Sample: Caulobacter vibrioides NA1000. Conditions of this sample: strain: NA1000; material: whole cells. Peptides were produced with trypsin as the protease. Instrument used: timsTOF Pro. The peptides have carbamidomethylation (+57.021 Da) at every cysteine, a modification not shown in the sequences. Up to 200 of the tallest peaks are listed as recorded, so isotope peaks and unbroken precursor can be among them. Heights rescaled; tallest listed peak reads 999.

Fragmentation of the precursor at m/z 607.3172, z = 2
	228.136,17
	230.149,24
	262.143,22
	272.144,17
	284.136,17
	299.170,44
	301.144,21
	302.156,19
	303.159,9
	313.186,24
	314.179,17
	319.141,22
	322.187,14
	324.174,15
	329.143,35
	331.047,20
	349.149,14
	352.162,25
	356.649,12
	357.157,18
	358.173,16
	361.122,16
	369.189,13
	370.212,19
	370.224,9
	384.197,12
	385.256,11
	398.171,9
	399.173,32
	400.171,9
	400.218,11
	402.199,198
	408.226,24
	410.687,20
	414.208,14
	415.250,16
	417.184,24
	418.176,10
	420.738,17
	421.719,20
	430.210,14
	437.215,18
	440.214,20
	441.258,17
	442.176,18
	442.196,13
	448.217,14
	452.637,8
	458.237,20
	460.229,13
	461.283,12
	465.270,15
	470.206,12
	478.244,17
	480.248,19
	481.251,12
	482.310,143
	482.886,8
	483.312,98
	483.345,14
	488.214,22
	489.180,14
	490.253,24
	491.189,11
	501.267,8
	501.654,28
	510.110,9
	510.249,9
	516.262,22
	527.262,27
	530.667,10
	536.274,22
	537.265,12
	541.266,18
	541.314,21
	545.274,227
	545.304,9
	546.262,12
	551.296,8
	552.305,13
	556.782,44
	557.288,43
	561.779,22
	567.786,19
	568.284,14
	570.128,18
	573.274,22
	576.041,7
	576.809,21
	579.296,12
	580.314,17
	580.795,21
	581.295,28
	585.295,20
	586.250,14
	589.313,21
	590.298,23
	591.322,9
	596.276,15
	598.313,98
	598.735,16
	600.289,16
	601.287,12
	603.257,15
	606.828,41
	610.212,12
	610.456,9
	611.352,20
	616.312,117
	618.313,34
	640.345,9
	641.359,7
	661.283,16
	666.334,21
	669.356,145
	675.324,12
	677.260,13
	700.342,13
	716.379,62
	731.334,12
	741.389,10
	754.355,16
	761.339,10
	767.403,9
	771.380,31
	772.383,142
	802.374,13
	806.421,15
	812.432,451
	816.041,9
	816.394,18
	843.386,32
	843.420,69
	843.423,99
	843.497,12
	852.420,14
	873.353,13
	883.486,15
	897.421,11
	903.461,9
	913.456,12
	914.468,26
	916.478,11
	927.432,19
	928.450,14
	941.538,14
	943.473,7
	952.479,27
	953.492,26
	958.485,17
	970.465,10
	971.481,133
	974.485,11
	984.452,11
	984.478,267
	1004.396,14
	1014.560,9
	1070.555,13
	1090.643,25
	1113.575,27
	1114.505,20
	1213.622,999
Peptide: TKGDPVAPWDK
How sure: confident
Elemental formula: C55H84N14O17
Calculated monoisotopic mass: 1212.6139 Da
Precursor mass error: +4.9 ppm
Explained intensity: 49%
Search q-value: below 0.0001
Source protein: Multifunctional fatty acid oxidation complex subunit alpha FadJ (CCNA_00074, A0A0H3C4F3)
Protein's organism: Caulobacter vibrioides
Observed mass: 1212.620 Da
Residues the ladder does not order: G3-D4, P5-V6, D10-K11
Assigned peaks: 230.149 [b2], 262.143 [y2], 402.199 [b4], 430.210 [y3-H2O], 448.217 [y3], 470.206 [int(APWD)], 527.262 [y4-H2O], 545.274 [y4], 551.296 [int(PVAPW)], 556.782 [y10^2], 557.288 [y10^2 isotope], 580.314 [b6-H2O], 581.295 [b6-NH3], 598.313 [b6], 616.312 [y5], 641.359 [a7], 669.356 [b7], 812.432 [y7], 952.479 [b9], 984.478 [y9], 1213.622 [precursor]
Looks chimeric with: AAVGAACEPPIR (2+), giving 299.170 [b4], 385.256 [y3], 482.310 [y4], 611.352 [y5], 771.380 [y6], 913.456 [y8]